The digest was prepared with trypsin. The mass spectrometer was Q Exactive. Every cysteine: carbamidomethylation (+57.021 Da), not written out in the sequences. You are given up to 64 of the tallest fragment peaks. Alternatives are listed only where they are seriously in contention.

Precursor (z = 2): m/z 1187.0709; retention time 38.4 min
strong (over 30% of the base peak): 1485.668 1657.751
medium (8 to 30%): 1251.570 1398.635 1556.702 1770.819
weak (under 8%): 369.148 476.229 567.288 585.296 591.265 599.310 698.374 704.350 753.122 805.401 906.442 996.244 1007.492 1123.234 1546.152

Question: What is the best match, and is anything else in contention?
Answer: VVDSTTITASFDETTTLDDVDK (prob. 99%)

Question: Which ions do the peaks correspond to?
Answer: b6-H2O at 585.296, y5 at 591.265, b7-H2O at 698.374, y6 at 704.350, y7 at 805.401, y8 at 906.442, y9 at 1007.492, y11 at 1251.570, y12 at 1398.635, y13 at 1485.668, y14 at 1556.702, y15 at 1657.751, y16 at 1770.819

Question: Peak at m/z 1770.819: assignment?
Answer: The m/z 1770.819 peak is y16, meaning the last 16 residues (ITASFDETTTLDDVDK), charge 1+.

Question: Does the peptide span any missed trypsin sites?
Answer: None were missed.